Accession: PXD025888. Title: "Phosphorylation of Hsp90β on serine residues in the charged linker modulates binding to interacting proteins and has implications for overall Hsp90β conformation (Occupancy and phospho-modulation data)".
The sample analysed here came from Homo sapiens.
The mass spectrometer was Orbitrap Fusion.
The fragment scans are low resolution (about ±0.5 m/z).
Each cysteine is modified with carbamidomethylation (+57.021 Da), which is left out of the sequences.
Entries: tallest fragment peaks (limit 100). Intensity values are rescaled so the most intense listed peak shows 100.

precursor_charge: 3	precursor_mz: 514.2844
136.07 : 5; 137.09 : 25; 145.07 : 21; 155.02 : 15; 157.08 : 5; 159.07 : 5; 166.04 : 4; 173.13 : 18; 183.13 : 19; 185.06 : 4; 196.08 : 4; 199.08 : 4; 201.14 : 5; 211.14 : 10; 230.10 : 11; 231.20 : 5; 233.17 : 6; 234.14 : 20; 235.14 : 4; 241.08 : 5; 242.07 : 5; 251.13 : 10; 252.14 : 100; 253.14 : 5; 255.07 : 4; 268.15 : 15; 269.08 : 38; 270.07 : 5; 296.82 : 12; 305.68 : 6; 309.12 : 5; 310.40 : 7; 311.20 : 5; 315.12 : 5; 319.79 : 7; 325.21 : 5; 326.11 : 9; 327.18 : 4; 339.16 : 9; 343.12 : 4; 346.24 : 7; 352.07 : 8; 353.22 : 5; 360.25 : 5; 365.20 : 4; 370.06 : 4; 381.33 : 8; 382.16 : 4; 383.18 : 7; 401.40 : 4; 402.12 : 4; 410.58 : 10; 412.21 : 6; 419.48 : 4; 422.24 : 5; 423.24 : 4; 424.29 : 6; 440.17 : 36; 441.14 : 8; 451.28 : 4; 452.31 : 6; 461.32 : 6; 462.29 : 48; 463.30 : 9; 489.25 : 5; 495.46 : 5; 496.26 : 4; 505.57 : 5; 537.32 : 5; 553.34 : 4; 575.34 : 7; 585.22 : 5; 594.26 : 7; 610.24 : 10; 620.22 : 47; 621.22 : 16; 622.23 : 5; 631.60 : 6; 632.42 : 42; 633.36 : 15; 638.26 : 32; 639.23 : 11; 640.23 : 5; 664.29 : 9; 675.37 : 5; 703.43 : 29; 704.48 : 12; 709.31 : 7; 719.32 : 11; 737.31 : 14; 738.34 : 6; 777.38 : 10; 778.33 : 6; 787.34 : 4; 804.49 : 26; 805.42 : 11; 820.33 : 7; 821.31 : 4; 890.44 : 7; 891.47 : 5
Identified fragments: 252.14 y2, 462.29 y4, 620.22 b7-H2O, 632.42 y6, 269.08 b2, 440.17 b5, 638.26 b7, 703.43 y7, 804.49 y8, 137.09 y1-H2O, 234.14 y2-H2O, 183.13 y3(2+) or b4-H2O(2+), 621.22 b7-H2O M+1, 633.36 y6 M+1, 155.02 y1, 737.31 b8, 704.48 y7 M+1, 719.32 b8-H2O, 639.23 b7 M+1, 805.42 y8 M+1, 251.13 b2-H2O, 610.24 a7, 463.30 y4 M+1, 326.11 b3, 441.14 b5 M+1, 383.18 b4, 575.34 y5, 738.34 b8 M+1, 452.31 y9(2+), 241.08 a2
Candidate: MHGGGPTVTAGLPLPK[+8.0142]
Reliability: almost certain, 99%
Runners-up: n/a
Protein match: C-1-tetrahydrofolate synthase, cytoplasmic (MTHFD1, P11586); Protein positions: 706-721; Measured neutral mass: 1539.831 Da; Order taken from the database: M1-H2, P6-T7, P13-L14